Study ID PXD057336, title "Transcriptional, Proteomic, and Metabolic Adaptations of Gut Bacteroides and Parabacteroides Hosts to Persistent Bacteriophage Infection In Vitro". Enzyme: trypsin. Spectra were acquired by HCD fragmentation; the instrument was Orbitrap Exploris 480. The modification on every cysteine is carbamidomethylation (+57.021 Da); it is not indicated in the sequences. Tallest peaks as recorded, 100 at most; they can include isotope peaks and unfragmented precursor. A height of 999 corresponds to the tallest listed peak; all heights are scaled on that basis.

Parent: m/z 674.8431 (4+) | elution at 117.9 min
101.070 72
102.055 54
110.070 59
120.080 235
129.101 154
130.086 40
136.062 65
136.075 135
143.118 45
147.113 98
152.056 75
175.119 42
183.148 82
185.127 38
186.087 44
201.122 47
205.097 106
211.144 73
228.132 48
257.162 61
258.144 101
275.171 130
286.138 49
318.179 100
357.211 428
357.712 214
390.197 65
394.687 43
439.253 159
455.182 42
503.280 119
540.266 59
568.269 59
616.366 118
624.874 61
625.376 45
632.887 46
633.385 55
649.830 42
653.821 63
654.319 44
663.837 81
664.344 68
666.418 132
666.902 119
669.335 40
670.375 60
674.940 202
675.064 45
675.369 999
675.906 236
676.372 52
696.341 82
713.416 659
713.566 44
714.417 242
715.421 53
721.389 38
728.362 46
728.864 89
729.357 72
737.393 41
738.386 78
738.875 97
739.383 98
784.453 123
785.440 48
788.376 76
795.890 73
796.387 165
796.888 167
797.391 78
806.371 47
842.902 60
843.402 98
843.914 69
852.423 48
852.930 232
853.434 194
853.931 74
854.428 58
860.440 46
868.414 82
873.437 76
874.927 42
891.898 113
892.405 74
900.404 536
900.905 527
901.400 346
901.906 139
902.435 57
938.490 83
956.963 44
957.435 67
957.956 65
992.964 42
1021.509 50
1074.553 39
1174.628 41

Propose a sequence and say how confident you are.
TSHEIQKIEM(+15.99)LENDDLAPLIDQK [99%]

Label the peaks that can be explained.
101.070 imm Q; 102.055 imm E; 110.070 imm H; 129.101 y1-18; 130.086 y1-17; 147.113 y1; 257.162 y2-18; 258.144 y2-17; 275.171 y2; 357.211 y6^2; 357.712 y6^2+i; 390.197 y3; 439.253 int. PLID; 455.182 b4; 503.280 y4; 568.269 b5; 616.366 y5; 663.837 b11^2; 664.344 b11^2+i; 713.416 y6; 714.417 y6+i; 715.421 y6+2i; 728.362 b12^2; 784.453 y7; 842.902 b14^2; 843.402 b14^2+i; 891.898 b15-17^2; 892.405 b15-17^2+i; 900.404 b15^2; 900.905 b15^2+i; 901.400 b15^2+2i; 901.906 b15^2+3i

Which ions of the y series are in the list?
y1, y2, y3, y4, y5, y6 and y7.

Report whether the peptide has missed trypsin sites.
Missed cleavages: 1; C-terminal to K7.

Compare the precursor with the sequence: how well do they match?
With a calculated m/z of 674.8416, the error comes to +2.2 ppm.

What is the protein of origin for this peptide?
Pyruvate synthase (HMPREF2531_00456, A0A139LU53, Bacteroides intestinalis), residues 178 to 200 (other genes whose proteins hold it: 2).